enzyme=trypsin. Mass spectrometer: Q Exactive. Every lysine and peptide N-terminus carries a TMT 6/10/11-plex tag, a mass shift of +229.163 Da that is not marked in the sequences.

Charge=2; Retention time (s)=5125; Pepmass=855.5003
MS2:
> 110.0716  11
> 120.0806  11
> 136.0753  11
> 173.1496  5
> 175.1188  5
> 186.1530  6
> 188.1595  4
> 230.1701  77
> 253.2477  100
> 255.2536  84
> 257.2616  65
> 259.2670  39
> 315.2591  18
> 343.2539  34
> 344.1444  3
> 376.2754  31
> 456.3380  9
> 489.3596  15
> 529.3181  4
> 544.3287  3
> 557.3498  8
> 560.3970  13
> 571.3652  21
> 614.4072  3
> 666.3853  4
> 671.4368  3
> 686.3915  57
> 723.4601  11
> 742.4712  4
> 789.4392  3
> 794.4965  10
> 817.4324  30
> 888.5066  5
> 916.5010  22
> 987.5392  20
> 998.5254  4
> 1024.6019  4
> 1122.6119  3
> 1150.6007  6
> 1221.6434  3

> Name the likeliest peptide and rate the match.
{"LIDDMVAYALK": "99%"}

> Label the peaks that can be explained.
ion	m/z
y1	376.2754
y2	489.3596
y3	560.3970
y4	723.4601
y5	794.4965
y7	1024.6019
b1	343.2539
b2	456.3380
b3	571.3652
b4	686.3915
b5	817.4324
b6	916.5010
b7	987.5392
b8	1150.6007
b9	1221.6434
y8-NH3	1122.6119
a1	315.2591
a5	789.4392
a6	888.5066
int. IDD	344.1444
immonium Y	136.0753
cleaved tag	230.1701

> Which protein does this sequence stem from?
Isocitrate dehydrogenase [NADP] (KIW84_011413, A0A9D5BEU8, Pisum sativum), residues 323 to 333 (not unique: other genes encoding it, 2).

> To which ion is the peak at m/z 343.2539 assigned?
m/z 343.2539 is assigned as b1, that is, the first residue (L), charge 1+.